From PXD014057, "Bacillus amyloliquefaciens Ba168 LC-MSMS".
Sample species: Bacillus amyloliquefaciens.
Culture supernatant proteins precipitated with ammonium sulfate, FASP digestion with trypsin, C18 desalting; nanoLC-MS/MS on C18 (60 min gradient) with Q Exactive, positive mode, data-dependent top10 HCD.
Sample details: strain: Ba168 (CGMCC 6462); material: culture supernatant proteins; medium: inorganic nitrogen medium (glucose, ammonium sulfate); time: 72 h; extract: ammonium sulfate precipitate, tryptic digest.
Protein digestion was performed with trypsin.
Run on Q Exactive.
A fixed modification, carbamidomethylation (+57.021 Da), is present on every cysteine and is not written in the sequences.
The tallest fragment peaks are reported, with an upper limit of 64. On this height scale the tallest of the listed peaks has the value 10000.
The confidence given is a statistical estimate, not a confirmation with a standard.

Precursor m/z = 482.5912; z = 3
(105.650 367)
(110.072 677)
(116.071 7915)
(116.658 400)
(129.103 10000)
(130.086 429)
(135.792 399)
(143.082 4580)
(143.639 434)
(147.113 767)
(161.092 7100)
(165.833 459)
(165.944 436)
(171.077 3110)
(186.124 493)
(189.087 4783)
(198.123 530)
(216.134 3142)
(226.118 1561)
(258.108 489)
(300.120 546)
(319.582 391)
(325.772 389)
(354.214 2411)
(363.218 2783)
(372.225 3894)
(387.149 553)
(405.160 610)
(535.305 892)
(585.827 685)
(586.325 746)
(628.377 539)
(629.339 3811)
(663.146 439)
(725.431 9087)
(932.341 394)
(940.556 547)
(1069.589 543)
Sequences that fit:
1. STSTESKPAGKPQK, secure, 99%
Theoretical neutral mass: 1444.7522 Da | Intensity explained: 76% | Backbone bonds with an ion: 8 of 13 | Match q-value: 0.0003 | Precursor neutral mass: 1444.752 Da
Explained peaks: 129.103 [y1-H2O] | 725.431 [y7] | 161.092 [a2] | 189.087 [b2] | 372.225 [y3] | 629.339 [y12²⁺] | 216.134 [SK internal] | 171.077 [b2-H2O] | 363.218 [y7²⁺] | 354.214 [y3-H2O] | 226.118 [PQ internal] | 535.305 [y10²⁺] | 147.113 [y1] | 586.325 [y11²⁺+i] | 585.827 [y11²⁺] | 405.160 [STES internal] | 940.556 [y9] | 1069.589 [y10] | 628.377 [y6] | 198.123 [PQ-CO internal] | 186.124 [GK internal] | 258.108 [b3-H2O] | 130.086 [y1-NH3]